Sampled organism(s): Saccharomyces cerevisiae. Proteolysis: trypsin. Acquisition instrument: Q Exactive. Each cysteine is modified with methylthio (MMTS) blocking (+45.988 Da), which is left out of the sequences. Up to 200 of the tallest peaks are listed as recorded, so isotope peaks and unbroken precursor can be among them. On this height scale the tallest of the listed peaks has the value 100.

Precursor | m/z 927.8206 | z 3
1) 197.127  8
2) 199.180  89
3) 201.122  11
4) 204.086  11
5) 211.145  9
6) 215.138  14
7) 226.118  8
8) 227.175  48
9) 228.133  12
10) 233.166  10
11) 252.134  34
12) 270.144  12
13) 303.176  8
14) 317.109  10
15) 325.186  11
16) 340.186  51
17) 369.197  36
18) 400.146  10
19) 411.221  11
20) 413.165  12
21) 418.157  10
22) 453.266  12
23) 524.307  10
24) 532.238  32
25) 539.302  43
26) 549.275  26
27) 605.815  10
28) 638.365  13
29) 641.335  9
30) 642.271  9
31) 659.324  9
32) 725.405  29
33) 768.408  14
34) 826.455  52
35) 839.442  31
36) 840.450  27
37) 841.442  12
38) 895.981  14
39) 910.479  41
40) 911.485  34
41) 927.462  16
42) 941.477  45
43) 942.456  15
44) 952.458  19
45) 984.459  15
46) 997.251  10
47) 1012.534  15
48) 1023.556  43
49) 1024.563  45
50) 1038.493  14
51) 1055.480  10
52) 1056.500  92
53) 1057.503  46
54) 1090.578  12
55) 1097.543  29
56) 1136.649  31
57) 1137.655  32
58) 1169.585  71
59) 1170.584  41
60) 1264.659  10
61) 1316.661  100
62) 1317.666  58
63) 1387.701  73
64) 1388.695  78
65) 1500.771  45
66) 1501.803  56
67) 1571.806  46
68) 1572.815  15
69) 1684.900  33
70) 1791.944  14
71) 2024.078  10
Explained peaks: 369.197 -> y3 +GHR, 539.302 -> y5 +GL, 638.365 -> y6 +V, 725.405 -> y7 +S, 826.455 -> y8 +T, 941.477 -> y9 +D, 1056.500 -> y10 +D, 1169.585 -> y11 +L, 1316.661 -> y12 +F, 1387.701 -> y13 +A, 1500.771 -> y14 +L, 1571.806 -> y15 +A, 1684.900 -> y16 +L, 2024.078 -> y19 +PLE, 1012.534 -> y19²⁺, 227.175 -> b2 +IL, 1097.543 -> b10, 1038.493 -> y10-H2O, 411.221 -> b4-H2O, 199.180 -> a2, 201.122 -> internal LS, 211.145 -> internal PL, 228.133 -> internal GLG, 317.109 -> internal SDN, 325.186 -> internal NPL, 340.186 -> internal PLE, 418.157 -> internal SDNT, 453.266 -> internal PLEL, 524.307 -> internal PLELA, 1057.503 -> y10 M+1, 1170.584 -> y11 M+1, 1317.666 -> y12 M+1, 1388.695 -> y13 M+1, 1572.815 -> y15 M+1
Best candidate: ILSDNTNPLELALAFLDDTSVGLGHR (confidence 99%)
Elemental formula: C122H197N33O41 | Theoretical neutral mass: 2780.4345 Da | Matched intensity: 64% | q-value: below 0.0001 | Protein match: Exocyst complex component SEC8 (SEC8, P32855) | Position in protein: 49-74 | Measured neutral mass: 2780.440 Da | Residues whose order the peaks leave open: S3-N7, P8-E10, G22-L23, G24-R26